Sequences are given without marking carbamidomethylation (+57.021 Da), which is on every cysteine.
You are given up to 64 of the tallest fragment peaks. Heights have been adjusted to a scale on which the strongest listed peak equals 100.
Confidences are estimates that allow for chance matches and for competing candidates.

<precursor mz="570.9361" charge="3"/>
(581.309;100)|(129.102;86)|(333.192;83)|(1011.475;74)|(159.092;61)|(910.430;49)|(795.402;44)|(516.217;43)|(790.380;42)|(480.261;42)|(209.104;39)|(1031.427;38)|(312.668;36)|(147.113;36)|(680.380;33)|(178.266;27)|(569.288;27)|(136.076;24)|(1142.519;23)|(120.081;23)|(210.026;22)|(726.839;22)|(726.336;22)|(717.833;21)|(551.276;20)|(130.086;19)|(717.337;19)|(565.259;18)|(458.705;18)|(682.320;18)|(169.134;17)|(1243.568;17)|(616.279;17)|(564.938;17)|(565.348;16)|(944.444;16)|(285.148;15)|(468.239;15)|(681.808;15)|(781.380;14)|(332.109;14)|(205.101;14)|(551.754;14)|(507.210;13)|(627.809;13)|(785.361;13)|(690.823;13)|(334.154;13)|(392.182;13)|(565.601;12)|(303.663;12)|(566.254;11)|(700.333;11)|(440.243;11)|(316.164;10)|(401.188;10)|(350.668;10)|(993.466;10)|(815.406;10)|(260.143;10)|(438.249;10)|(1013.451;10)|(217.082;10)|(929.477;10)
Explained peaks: 147.11 = y1 +K; 333.19 = y2 +W; 480.26 = y3 +F; 581.31 = y4 +T; 680.38 = y5 +V; 795.40 = y6 +D; 910.43 = y7 +D; 1011.48 = y8 +T; 1142.52 = y9 +M; 1243.57 = y10 +T; 690.82 = y11++ +H; 726.34 = y12++ +A; 790.38 = y13++ +K; 260.14 = b2 +MK; 468.24 = b4 +AH; 569.29 = b5 +T; 285.15 = b5++; 700.33 = b6 +M; 350.67 = b6++; 401.19 = b7++ +T; 458.71 = b8++ +D; 1031.43 = b9 +D; 516.22 = b9++; 616.28 = b11++ +VT; 129.10 = y1-H2O; 130.09 = y1-NH3; 316.16 = y2-NH3; 993.47 = y8-H2O; 681.81 = y11-H2O++; 717.34 = y12-H2O++; 781.38 = y13-H2O++; 551.28 = b5-H2O; 682.32 = b6-H2O; 392.18 = b7-H2O++; 507.21 = b9-H2O++; 440.24 = a4; 564.94 = precursor-H2O+++; 565.26 = precursor-NH3+++; 209.10 = AH internal; 217.08 = TD internal; 332.11 = TDD internal; 334.15 = FW internal; 438.25 = KAHT internal; 120.08 = Imm-F; 159.09 = Imm-W; 717.83 = y12-H2O++ iso1; 726.84 = y12++ iso1
Leading candidate: MKAHTMTDDVTFWK
Conf.: very high
Modified residues: none
Monoisotopic mass: 1709.7905 Da
Precursor mass error: -2.4 ppm
Bonds covered: 13 of 13
Precursor neutral mass: 1709.786 Da
Order not fixed by the main ion series: none

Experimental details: Derived from Mus musculus. The sample: material: brain; time: adult; extract: 80S ribosome (monosome) proteins. Proteins were proteolysed with trypsin. Data were collected with HCD fragmentation on Orbitrap Fusion Lumos.